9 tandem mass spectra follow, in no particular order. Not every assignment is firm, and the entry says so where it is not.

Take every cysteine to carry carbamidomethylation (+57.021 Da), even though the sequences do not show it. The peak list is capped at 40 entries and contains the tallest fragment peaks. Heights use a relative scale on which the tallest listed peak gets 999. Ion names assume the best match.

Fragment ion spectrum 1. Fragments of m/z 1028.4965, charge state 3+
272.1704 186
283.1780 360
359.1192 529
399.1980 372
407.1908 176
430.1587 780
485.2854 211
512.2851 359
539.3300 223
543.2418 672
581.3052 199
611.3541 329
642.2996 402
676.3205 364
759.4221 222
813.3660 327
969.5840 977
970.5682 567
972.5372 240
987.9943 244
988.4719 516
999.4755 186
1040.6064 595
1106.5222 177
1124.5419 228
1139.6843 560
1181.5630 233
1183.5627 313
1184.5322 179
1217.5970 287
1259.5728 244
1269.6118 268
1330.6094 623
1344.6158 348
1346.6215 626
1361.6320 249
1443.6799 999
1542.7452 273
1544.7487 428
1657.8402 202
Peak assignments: y5 at 676.3205, y11-NH3 at 1344.6158, y22^2 at 1269.6118, y11 at 1361.6320, y17^2 at 999.4755, y2 at 272.1704, y6^2 at 407.1908
Peptide call: TKLDSPTNLDFSDVSTNSFTVHWM[Oxidation]APR via the M+1 peak
Conf.: 0.55

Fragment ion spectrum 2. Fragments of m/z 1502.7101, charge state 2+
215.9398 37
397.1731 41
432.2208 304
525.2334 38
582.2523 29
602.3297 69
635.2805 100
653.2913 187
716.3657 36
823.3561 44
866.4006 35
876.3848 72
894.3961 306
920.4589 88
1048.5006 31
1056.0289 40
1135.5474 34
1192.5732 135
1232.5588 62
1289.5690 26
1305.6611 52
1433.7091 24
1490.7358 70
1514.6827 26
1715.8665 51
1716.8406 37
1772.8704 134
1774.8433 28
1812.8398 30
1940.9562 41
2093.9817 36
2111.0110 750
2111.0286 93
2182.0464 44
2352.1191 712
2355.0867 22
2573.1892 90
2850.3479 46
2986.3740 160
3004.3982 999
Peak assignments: precursor at 3004.3982, y25 at 2352.1191, b11 at 894.3961, y4 at 432.2208, b8 at 653.2913, y12 at 1192.5732, y18 at 1772.8704, b8-H2O at 635.2805, y22 at 2111.0286, b29 at 2573.1892, y9 at 920.4589, b11-H2O at 876.3848, y15 at 1490.7358, y6 at 602.3297, b15 at 1232.5588, y13 at 1305.6611, y17 at 1715.8665, y31 at 2850.3479, b10 at 823.3561, y23 at 2182.0464, int. PP[Oxidation]GE at 397.1731, y20 at 1940.9562, y22^2 at 1056.0289, b6 at 525.2334, y22-NH3 at 2093.9817, y7 at 716.3657, a11 at 866.4006, y11 at 1135.5474, y10 at 1048.5006, b21 at 1812.8398, b7 at 582.2523, b18 at 1514.6827, b16 at 1289.5690, y14 at 1433.7091
Peptide call: GPP[Oxidation]GEAGAP[Oxidation]GAP[Oxidation]GPAGPQGQLGSQGFNGLP[Oxidation]GSR
Conf.: 0.70

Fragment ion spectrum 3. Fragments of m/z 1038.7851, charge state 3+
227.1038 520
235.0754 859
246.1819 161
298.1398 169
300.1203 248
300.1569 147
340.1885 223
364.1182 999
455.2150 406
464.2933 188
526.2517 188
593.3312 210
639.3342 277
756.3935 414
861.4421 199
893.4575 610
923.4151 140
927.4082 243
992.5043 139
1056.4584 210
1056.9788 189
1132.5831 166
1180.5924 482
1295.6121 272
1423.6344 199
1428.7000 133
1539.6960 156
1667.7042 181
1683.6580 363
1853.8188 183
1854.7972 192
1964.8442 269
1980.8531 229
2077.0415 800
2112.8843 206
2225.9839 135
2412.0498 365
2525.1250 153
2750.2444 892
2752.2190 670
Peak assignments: b3 at 364.1182, b2 at 235.0754, y7 at 893.4575, int. EP at 227.1038, y10 at 1180.5924, y6 at 756.3935, int. PEID at 455.2150, y21 at 2412.0498, int. PEIDAL at 639.3342, y11 at 1295.6121, y17-NH3 at 1964.8442, b3-CH4SO at 300.1203, y16^2 at 927.4082, int. PEI at 340.1885, y5 at 593.3312, y18 at 2112.8843, int. PEIDA at 526.2517, y4 at 464.2933, y16 at 1853.8188, y2 at 246.1819, y13 at 1539.6960, y22 at 2525.1250, int. IDA at 300.1569, y19 at 2225.9839
Peptide call: M[Oxidation]SEPEIDALMQGQEDEN[Deamidated]GMVHYEAFVK
Conf.: 0.98

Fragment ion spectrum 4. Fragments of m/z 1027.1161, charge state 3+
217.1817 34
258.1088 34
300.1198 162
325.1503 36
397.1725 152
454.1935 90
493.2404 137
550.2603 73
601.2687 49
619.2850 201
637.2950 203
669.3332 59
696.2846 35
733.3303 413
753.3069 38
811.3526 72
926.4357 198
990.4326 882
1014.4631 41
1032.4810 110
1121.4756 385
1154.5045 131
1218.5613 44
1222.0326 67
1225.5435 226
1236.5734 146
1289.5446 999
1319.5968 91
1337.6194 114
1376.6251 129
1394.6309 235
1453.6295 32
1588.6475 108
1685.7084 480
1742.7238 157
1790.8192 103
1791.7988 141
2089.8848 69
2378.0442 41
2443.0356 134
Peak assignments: y13 at 1289.5446, y10 at 990.4326, y17 at 1685.7084, y7 at 733.3303, b16 at 1394.6309, y13-CH4SO at 1225.5435, b8 at 637.2950, b8-H2O at 619.2850, y10-CH4SO at 926.4357, int. P[Oxidation]GE at 300.1198, y18 at 1742.7238, int. PP[Oxidation]GE at 397.1725, b14 at 1236.5734, b6 at 493.2404, y25 at 2443.0356, b16-H2O at 1376.6251, b15 at 1337.6194, b12 at 1032.4810, y16 at 1588.6475, b20 at 1790.8192, b15-H2O at 1319.5968, b7 at 550.2603, b23 at 2089.8848, y25^2 at 1222.0326, y7-CH4SO at 669.3332, b14-H2O at 1218.5613, b12-H2O at 1014.4631, b4 at 325.1503, int. GSP[Oxidation] at 258.1088
Peptide call: GPP[Oxidation]GPAGSP[Oxidation]GPQGFTGPP[Oxidation]GEP[Oxidation]GEP[Oxidation]GSP[Oxidation]GPM[Oxidation]GSR
Conf.: 0.35

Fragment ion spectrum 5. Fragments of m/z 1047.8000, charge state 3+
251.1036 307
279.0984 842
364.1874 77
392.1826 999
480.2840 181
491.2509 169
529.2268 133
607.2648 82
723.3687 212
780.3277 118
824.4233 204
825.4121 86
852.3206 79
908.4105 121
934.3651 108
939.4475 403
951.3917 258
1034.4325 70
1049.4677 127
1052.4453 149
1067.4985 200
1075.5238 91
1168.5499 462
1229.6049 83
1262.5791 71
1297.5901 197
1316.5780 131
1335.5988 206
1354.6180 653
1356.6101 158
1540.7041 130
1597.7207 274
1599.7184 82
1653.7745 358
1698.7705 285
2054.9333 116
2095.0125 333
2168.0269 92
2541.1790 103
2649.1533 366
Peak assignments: b3 at 392.1826, b2 at 279.0984, y13 at 1354.6180, y11 at 1168.5499, y9 at 939.4475, y24 at 2649.1533, a2 at 251.1036, y16 at 1698.7705, y15 at 1597.7207, y7 at 723.3687, y8 at 824.4233, y10 at 1067.4985, y12 at 1297.5901, y4 at 480.2840, b4 at 491.2509, y19-NH3^2 at 1052.4453, int. PSNTE at 529.2268, y24-NH3^2 at 1316.5780, y14 at 1540.7041, b14 at 1599.7184, a3 at 364.1874
Peptide call: DYIVPSNTECYVTGWGETQDTGGEGYLK via the M+2 peak
Conf.: 0.98

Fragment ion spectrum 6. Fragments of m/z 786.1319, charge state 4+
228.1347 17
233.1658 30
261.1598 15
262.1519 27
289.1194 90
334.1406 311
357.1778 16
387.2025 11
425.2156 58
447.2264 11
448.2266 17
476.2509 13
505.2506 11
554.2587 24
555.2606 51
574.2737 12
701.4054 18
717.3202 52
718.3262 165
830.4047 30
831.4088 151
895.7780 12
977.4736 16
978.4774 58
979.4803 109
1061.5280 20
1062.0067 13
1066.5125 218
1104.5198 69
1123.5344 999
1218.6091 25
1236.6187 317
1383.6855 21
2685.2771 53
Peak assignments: y6 at 701.4054, b2 at 228.1347, b3 at 357.1778, y18^2 at 1062.0067
Peptide call: NIEVPETHVATFECEVSHFN[Deamidated]VPSAWLK
Conf.: 0.35
Runners-up: NIEVPETHVATFECEVSHFNVPSAWLK via the M+1 peak (0.25)
Either deamidation, or the instrument picked a heavier isotope.

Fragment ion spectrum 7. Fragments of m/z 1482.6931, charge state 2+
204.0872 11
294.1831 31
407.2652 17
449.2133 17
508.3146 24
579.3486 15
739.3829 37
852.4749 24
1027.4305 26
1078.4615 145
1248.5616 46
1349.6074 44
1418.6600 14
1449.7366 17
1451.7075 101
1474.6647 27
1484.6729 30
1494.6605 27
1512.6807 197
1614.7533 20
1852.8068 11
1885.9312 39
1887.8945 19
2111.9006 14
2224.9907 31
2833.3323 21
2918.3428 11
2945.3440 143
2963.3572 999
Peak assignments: precursor at 2963.3572, b13 at 1512.6807, b9 at 1078.4615, y12 at 1451.7075, b11 at 1248.5616, b12 at 1349.6074, y16 at 1885.9312, y6 at 739.3829, b19 at 2224.9907, y2 at 294.1831, b13-H2O at 1494.6605, y7 at 852.4749, y4 at 508.3146, y13 at 1614.7533, y3 at 407.2652, b3 at 449.2133, y5 at 579.3486, b18 at 2111.9006, b16 at 1852.8068
Peptide call: EYRPVCGTDGITYPNECVLCATIFK via the M+1 peak
Conf.: 0.99

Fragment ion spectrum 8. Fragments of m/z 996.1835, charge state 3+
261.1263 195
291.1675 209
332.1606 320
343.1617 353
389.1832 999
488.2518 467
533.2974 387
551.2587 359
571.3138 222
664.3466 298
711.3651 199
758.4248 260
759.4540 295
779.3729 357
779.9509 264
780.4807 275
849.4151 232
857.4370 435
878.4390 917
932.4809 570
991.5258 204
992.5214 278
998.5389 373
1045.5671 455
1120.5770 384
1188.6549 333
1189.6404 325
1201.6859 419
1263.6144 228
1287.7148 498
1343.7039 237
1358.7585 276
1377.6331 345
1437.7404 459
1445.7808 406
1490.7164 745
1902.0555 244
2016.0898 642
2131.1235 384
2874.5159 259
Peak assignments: y12 at 1287.7148, b8 at 857.4370, y14 at 1445.7808, y5 at 533.2974, y22-H2O^2 at 1120.5770, int. VDQ at 343.1617, y11 at 1188.6549, y7 at 759.4540, y13 at 1358.7585, y15^2 at 779.9509, b5 at 571.3138, y3 at 291.1675, b7-H2O at 711.3651
Peptide call: N[Deamidated]TLQLSAQPGSLCGLSAVDQSVLILESGK
Conf.: 0.50
Runners-up: NTLQ[Deamidated]LSAQPGSLCGLSAVDQSVLILESGK (0.35)
The peaks do not settle the modification site.

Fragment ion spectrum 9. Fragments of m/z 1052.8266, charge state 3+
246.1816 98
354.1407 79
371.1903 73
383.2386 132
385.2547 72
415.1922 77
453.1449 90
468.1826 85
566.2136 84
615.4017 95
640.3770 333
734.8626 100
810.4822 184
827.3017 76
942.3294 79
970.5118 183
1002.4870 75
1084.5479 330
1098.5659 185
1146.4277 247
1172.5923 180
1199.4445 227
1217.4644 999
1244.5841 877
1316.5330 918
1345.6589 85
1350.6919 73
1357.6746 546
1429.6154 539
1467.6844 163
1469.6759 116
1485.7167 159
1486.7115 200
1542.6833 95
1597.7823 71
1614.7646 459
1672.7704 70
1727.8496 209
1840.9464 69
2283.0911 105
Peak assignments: b11 at 1217.4644, b12 at 1316.5330, y11 at 1244.5841, y12 at 1357.6746, b13 at 1429.6154, y14 at 1614.7646, y6 at 640.3770, y10 at 1084.5479, b10 at 1146.4277, b11-H2O at 1199.4445, y15 at 1727.8496, y13 iso1 at 1486.7115, y8 at 810.4822, y9 at 970.5118, y13 at 1485.7167, y3 at 383.2386, y13-NH3^2 at 734.8626, y2 at 246.1816, b14 at 1542.6833, b4 at 468.1826, b8 at 942.3294, b3 at 354.1407, b7 at 827.3017, int. LEQ at 371.1903, y16 at 1840.9464
Peptide call: DTHNCAQDGFAVLLEQLCNCGISGLHVK
Conf.: 0.75

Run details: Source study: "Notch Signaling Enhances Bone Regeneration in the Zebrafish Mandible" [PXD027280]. Source species: Danio rerio. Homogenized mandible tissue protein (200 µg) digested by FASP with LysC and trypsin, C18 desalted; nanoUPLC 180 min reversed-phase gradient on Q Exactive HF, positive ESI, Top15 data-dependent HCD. Protease for the digest: trypsin. Which instrument? Q Exactive HF. Multiply charged fragments may be listed at their singly charged m/z, since the data were charge-deconvoluted.